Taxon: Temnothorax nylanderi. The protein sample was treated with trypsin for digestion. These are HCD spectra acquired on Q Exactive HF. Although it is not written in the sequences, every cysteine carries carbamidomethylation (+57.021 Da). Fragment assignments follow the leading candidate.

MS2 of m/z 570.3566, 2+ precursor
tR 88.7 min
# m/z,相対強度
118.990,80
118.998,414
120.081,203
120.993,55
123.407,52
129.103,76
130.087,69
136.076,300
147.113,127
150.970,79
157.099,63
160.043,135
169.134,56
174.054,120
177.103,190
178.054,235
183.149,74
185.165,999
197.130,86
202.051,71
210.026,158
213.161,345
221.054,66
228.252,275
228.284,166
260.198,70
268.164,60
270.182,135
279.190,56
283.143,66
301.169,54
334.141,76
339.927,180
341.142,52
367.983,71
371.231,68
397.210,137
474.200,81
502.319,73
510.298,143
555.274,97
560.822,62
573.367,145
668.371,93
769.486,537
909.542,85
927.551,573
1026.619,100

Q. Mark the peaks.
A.
m/z 147.113: y1
m/z 260.198: y2
m/z 502.319: y4
m/z 573.367: y5
m/z 769.486: y7
m/z 927.551: y9
m/z 1026.619: y10
m/z 213.161: b2
m/z 270.182: b3
m/z 371.231: b4
m/z 129.103: y1-H2O
m/z 130.087: y1-NH3
m/z 909.542: y9-H2O
m/z 185.165: a2
m/z 157.099: int(VG)
m/z 169.134: int(PV-CO)
m/z 197.130: int(PV)
m/z 268.164: int(PVA)
m/z 397.210: int(PVAE)

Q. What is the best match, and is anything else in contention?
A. IVGTPVAELLK
How sure: secure

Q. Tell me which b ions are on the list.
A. b2, b3 and b4.

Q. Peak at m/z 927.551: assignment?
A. Identity of m/z 927.551: y9 - the last 9 residues (GTPVAELLK), charge 1+.

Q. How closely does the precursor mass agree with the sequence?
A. By calculation the m/z is 570.3554, which means an error of +2.2 ppm.